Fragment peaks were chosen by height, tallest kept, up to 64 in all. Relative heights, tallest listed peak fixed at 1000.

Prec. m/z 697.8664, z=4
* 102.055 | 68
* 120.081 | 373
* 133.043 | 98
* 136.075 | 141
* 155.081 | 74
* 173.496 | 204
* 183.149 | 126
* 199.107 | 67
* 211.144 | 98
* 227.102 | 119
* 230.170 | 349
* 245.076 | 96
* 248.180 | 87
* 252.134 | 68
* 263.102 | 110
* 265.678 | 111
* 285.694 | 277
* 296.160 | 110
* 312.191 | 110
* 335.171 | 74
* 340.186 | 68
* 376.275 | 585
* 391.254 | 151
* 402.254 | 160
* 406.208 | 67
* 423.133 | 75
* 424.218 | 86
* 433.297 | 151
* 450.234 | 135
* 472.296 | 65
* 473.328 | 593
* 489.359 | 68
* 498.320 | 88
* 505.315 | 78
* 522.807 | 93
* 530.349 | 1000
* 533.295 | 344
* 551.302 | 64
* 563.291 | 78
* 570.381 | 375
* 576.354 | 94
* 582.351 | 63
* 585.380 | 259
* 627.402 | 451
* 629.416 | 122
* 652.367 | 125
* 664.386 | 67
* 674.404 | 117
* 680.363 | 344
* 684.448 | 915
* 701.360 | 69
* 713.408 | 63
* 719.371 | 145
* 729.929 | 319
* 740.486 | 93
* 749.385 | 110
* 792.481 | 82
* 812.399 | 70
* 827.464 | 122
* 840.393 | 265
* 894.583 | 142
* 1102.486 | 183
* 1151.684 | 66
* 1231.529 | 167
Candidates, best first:
1) [TMT6plex]-TAMFC[Carbamidomethyl]FDEVPPTPGPTALGPPK[TMT6plex] (99%)
Modified residues: a TMT 6/10/11-plex tag on the N-terminus, carbamidomethylation on C5 and a TMT 6/10/11-plex tag on K22
Precursor error: -0.6 ppm
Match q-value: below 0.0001
Order taken from the database: T1-A2, F6-D7, P10-T12, P13-G14, P15-A17
Identified fragments:
* 102.055 | 68 "imm E"
* 120.081 | 373 "imm F"
* 133.043 | 98 "imm C(cam)"
* 136.075 | 141 "?"
* 155.081 | 74 "int. PG"
* 173.496 | 204 "?"
* 183.149 | 126 "?"
* 199.107 | 67 "int. PT"
* 211.144 | 98 "?"
* 227.102 | 119 "?"
* 230.170 | 349 "cleaved tag"
* 245.076 | 96 "int. DE"
* 248.180 | 87 "?"
* 252.134 | 68 "int. PGP"
* 263.102 | 110 "int. FD"
* 265.678 | 111 "?"
* 285.694 | 277 "y3²⁺"
* 296.160 | 110 "int. PPT"
* 312.191 | 110 "?"
* 335.171 | 74 "?"
* 340.186 | 68 "?"
* 376.275 | 585 "y1"
* 391.254 | 151 "?"
* 402.254 | 160 "b2"
* 406.208 | 67 "?"
* 423.133 | 75 "int. C[Carbamidomethyl]FD"
* 424.218 | 86 "int. PGPTA"
* 433.297 | 151 "?"
* 450.234 | 135 "int. PPTPG"
* 472.296 | 65 "?"
* 473.328 | 593 "y2"
* 489.359 | 68 "?"
* 498.320 | 88 "?"
* 505.315 | 78 "y8²⁺"
* 522.807 | 93 "?"
* 530.349 | 1000 "?"
* 533.295 | 344 "b3"
* 551.302 | 64 "?"
* 563.291 | 78 "?"
* 570.381 | 375 "y3"
* 576.354 | 94 "?"
* 582.351 | 63 "y10²⁺"
* 585.380 | 259 "?"
* 627.402 | 451 "y4"
* 629.416 | 122 "?"
* 652.367 | 125 "a4"
* 664.386 | 67 "?"
* 674.404 | 117 "?"
* 680.363 | 344 "b4"
* 684.448 | 915 "?"
* 701.360 | 69 "?"
* 713.408 | 63 "?"
* 719.371 | 145 "?"
* 729.929 | 319 "y13²⁺"
* 740.486 | 93 "y5"
* 749.385 | 110 "?"
* 792.481 | 82 "?"
* 812.399 | 70 "a5"
* 827.464 | 122 "?"
* 840.393 | 265 "b5"
* 894.583 | 142 "?"
* 1102.486 | 183 "b7"
* 1151.684 | 66 "?"
* 1231.529 | 167 "b8"
Likely co-fragmented peptide: [TMT6plex]-ELLVPLTSSMYVPGK[TMT6plex]/3 at m/z 698.08, with y2 at 433.30; b2 at 472.30; y3 at 530.35; b3 at 585.38; y4 at 629.42; b4 at 684.45; y5 at 792.48; b6 at 894.58

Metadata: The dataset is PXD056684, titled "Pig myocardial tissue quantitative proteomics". Species of origin: Sus scrofa domesticus. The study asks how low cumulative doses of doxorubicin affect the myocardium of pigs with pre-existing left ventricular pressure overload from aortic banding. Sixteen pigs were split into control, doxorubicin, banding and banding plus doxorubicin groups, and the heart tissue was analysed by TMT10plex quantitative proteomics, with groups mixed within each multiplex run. Conditions of this sample: strain: Large White; material: myocardial tissue. The proteins were cleaved with trypsin. Note that the data were acquired on Orbitrap Fusion with HCD fragmentation.